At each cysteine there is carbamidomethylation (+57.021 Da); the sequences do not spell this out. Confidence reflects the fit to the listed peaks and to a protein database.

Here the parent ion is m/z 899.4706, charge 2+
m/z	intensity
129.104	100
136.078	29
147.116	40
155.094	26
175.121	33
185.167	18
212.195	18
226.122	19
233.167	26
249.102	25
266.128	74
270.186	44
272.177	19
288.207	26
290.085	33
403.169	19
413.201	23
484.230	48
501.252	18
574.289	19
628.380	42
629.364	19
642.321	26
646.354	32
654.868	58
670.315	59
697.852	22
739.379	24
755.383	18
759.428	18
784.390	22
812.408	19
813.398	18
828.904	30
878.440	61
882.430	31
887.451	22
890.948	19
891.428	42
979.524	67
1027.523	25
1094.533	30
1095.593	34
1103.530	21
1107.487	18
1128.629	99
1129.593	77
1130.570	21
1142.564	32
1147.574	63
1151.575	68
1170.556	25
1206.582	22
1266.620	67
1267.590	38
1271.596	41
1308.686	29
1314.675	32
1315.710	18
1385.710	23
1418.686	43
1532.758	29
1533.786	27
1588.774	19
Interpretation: HQFAWPFQQPVDAVK
Estimated probability: 90%
Modifications: none
Chemical formula: C86H120N22O21
Calculated mass: 1796.8998 Da
Precursor error: +14.9 ppm
Explained intensity: 24%
Protein: Bromodomain-containing protein 4 (BRD4, O60885)
Position in protein: 77-91
Organism: Homo sapiens
Precursor neutral mass: 1796.927 Da
Assigned peaks: 129.104 is y1-H2O, 249.102 is b2-NH3, 266.128 is b2, 413.201 is b3, 484.230 is b4, 642.321 is a5, 670.315 is b5, 890.948 is parent-NH3²⁺, 1142.564 is a9, 1170.556 is b9, 1267.590 is b10, 1314.675 is y11, 1385.710 is y12

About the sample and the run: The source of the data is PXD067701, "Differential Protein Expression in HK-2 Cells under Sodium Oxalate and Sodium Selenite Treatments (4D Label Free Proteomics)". Species of origin: Homo sapiens. Recorded for this sample: strain: HK-2; material: cells. The proteins underwent trypsin digestion. MS2 spectra: HCD, acquired on Q Exactive.